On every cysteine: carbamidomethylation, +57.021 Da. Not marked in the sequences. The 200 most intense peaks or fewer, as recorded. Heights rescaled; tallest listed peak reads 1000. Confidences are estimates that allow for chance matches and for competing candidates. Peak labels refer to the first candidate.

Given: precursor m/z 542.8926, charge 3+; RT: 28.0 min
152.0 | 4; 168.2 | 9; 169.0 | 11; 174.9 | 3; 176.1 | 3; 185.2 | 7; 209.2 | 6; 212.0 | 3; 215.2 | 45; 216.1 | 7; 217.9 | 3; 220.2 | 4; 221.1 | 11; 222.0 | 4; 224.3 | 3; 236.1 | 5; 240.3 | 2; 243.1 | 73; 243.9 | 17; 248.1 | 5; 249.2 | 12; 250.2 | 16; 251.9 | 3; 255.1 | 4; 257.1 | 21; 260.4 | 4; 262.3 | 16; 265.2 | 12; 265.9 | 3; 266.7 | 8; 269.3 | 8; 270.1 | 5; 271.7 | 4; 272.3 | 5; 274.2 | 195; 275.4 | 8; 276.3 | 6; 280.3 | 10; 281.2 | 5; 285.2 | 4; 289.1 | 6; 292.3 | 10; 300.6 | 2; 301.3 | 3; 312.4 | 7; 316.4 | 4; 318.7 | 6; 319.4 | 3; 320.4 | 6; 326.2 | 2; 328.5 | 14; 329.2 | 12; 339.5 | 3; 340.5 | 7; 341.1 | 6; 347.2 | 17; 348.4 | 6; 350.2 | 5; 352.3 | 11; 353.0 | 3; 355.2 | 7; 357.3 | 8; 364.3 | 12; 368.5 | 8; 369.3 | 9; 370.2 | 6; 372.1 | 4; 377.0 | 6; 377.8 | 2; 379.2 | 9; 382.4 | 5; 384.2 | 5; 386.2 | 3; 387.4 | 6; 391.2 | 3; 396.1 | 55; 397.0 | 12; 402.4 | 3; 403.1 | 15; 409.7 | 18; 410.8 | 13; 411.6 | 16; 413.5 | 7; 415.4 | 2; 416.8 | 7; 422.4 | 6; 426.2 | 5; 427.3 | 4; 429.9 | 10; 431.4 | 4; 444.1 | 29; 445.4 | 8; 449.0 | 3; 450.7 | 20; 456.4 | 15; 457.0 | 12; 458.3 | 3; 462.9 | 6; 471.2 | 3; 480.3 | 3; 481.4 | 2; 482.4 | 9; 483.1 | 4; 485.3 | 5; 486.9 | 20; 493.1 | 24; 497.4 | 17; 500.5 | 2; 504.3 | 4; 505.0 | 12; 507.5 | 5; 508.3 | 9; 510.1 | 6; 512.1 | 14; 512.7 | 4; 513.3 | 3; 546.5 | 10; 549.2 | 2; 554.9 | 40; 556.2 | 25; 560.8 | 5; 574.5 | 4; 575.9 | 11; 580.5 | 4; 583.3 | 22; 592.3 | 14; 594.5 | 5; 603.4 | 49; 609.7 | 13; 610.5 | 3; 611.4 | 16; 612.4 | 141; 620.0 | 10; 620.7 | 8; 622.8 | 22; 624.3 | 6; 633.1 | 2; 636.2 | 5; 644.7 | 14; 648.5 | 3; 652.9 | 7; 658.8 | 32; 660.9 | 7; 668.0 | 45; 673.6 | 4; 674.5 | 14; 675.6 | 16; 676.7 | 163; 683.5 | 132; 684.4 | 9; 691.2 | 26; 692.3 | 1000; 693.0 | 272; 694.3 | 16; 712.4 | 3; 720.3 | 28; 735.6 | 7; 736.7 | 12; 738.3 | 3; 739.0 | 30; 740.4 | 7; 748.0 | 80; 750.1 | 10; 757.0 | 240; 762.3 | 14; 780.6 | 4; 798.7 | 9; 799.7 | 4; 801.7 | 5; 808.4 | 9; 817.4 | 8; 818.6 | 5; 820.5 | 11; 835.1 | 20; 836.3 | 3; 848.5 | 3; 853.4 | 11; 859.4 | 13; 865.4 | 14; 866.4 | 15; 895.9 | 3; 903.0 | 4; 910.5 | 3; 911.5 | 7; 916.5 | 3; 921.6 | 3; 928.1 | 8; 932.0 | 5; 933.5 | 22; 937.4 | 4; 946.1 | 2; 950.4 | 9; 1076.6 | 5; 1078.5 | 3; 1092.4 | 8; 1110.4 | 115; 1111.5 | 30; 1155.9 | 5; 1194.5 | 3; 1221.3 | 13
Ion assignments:
y12++: 692.3
y13++: 757.0
y2: 274.2
b12++: 676.7
y11++: 612.4
y12-H2O++ or y12-NH3++: 683.5
b2: 243.1
y11-H2O++: 603.4
a2: 215.2
y10++: 554.9
b8: 933.5
y2-NH3: 257.1
Sequences that fit:
#1 IECDDKGDGSCDVR via the M+1 peak: 90%
Elemental formula: C61H100N20O28S2
Calculated monoisotopic mass: 1624.6457 Da
Intensity explained: 50%
Bonds covered: 6 of 13

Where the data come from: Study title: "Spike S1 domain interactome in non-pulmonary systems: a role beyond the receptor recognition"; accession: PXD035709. Organism of origin: Homo sapiens. Sample details: strain: HK-2 (kidney); material: cell membrane protein extract; treatment: pre-clearing control (naked protein G beads); extract: protein G bead eluate (5% SDS). Digest: trypsin. Fragment spectra were generated by CID and measured on LTQ. Expect fragment mass errors of up to 0.5 m/z.